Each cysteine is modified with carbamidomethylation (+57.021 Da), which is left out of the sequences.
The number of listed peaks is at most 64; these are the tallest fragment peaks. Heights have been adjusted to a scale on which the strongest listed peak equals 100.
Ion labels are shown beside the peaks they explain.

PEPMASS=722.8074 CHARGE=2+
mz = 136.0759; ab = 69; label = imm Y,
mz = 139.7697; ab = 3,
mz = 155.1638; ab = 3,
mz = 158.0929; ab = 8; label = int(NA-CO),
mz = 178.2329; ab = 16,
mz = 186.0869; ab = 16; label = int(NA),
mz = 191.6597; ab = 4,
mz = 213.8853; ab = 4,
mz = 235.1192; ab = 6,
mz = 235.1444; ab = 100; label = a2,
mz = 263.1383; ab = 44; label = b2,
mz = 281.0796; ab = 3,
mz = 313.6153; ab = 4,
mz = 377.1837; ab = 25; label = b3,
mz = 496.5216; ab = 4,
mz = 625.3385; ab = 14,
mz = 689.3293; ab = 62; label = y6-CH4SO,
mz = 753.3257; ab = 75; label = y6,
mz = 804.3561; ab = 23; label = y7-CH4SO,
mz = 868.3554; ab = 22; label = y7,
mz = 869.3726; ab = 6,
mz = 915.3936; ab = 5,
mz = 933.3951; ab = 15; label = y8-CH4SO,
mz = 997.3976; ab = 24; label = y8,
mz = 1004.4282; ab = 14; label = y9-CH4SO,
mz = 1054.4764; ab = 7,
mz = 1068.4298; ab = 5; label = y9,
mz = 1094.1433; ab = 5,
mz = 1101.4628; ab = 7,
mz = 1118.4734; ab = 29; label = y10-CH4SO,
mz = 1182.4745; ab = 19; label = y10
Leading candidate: YVNAEDPNM[+15.9949]TM[+15.9949]K
P(correct): 0.90
PTMs: oxidation on M9 and oxidation on M11
Elemental formula: C59H93N15O23S2
Precursor error: -0.5 ppm
Matched intensity: 86%
Bond coverage: 5 of 11
Organism: Trichoplusia ni
Measured neutral mass: 1443.600 Da

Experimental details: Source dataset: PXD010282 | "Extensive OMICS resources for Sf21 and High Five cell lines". The study covers Spodoptera frugiperda and Trichoplusia ni. Experimental condition: strain: High Five; material: cells; extract: tryptic peptides, high pH reversed-phase prefractionated; method: MaxQuant Andromeda peak list, HCD FTMS. Digestion of the proteins employed trypsin. Fragments with a clear isotope pattern were recalculated as singly charged ions.